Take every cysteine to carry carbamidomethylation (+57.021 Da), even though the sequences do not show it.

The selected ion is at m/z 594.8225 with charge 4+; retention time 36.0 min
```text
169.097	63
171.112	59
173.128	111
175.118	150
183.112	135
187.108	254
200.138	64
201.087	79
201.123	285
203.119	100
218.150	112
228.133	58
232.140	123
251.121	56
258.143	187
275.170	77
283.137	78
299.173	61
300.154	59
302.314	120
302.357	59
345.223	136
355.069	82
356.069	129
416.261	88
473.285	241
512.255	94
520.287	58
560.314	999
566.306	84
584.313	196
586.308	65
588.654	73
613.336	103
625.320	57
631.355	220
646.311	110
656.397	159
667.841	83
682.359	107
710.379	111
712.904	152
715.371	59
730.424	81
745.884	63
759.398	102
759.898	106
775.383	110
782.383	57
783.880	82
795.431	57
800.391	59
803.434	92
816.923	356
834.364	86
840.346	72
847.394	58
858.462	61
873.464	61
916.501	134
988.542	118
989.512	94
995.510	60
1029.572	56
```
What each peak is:
y(1)	175.118
y(2)	232.140
y(3)	345.223
y(4)	416.261
y(5)	473.285
y(6)	560.314
y(7)-H2O	613.336
y(7)	631.355
b(13)²⁺	667.841
b(14)-H2O²⁺	715.371
b(15)²⁺	759.898
b(16)²⁺	816.923
b(17)²⁺	873.464
Candidates, best first:
1. AAAEGPDRKPNVQIANLASGALGR (fairly confident)
Mods: none
Chemical formula: C100H170N34O33
Calculated mass: 2375.2670 Da
Mass error: -2.5 ppm
Share of listed intensity explained: 36%

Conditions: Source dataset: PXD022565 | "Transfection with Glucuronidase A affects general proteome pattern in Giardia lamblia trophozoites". The sample comes from Giardia duodenalis assemblage B. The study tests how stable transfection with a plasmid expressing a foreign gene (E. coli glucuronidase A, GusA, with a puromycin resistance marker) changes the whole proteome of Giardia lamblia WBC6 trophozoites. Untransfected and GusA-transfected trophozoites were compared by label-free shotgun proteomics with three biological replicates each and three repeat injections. Conditions of this sample: strain: WBC6; material: trophozoites; genotype: wild type (untransfected); medium: modified TYI-S-33. Digestion enzyme: trypsin. Instrument and fragmentation method: Q Exactive HF, HCD.